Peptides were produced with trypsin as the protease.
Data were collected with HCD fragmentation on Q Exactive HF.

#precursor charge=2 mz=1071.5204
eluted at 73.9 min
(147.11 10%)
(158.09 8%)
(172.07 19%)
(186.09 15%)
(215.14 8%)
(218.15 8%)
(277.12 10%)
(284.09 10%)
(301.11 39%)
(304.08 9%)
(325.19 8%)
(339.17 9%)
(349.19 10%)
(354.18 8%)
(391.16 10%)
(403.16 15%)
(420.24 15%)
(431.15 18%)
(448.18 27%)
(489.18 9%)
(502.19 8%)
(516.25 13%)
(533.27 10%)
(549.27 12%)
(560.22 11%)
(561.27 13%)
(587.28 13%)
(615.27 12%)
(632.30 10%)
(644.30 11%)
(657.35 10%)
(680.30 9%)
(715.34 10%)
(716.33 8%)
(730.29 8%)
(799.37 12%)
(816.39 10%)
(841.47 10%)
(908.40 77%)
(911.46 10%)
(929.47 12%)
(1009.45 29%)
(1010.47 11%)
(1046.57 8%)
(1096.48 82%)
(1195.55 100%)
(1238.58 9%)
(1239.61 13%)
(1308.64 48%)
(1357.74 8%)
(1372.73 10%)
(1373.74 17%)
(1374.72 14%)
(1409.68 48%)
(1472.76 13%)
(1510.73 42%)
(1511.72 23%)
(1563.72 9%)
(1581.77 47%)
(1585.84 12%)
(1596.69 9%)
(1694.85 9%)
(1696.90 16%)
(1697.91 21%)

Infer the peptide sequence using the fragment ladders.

The neutral mass of the precursor (m/z 1071.5204, 2+) is 2141.026 Da.

We read the y series from the C-terminus, starting from water plus a proton (19.018):
y1 147.11: +128.09 = K
y2 218.15: +71.04 = A
y3 349.19: +131.04 = M
y5 549.27: +200.08 = perhaps A + E, or C + P (order unknown)
y6 680.30: +131.03 = M
y8 908.40: +228.10 = perhaps D + L/I, or E + V, or M + P, or N + N (order unknown)
y9 1009.45: +101.05 = T
y10 1096.48: +87.03 = S
y11 1195.55: +99.07 = V
y12 1308.64: +113.09 = L/I
y13 1409.68: +101.04 = T
y14 1510.73: +101.05 = T
y15 1581.77: +71.04 = A
y16 1694.85: +113.08 = L/I
Last y ion to whole peptide (MH+): 447.18 = an unread stretch

b series, read from the N-terminus, starting from a proton (1.007):
b2 172.07: +171.06 = perhaps G + N (order unknown)
b3 301.11: +129.04 = E
b4 448.18: +147.07 = F
b5 561.27: +113.09 = L/I
b6 632.30: +71.03 = A

The steps fix <171.06>EFLATTLVST<228.10>M<200.08>MAK, where a mass stands for residues that they leave open. L = Leu or Ile.

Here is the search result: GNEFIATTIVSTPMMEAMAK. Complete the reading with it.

171.06 Da is GN, whose residues add up to 171.064.
228.10 Da is PM, whose residues add up to 228.093.
200.08 Da is EA, whose residues add up to 200.080.
Total: 2141.021 Da calculated, 2141.026 Da from the precursor.

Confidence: 99%
Peak annotations:
147.11	y1+
218.15	y2+
349.19	y3+
549.27	y5+
680.30	y6+
908.40	y8+
1009.45	y9+
1096.48	y10+
1195.55	y11+
1308.64	y12+
1409.68	y13+
1510.73	y14+
1581.77	y15+
1694.85	y16+
172.07	b2+
301.11	b3+
448.18	b4+
561.27	b5+
632.30	b6+
284.09	b3-NH3+
431.15	b4-NH3+
615.27	b6-NH3+
715.34	b7-H2O+
716.33	b7-NH3+
816.39	b8-H2O+
929.47	b9-H2O+
533.27	a5+
215.14	internal TI
277.12	internal EF
391.16	internal NEF
489.18	internal PMME
560.22	internal PMMEA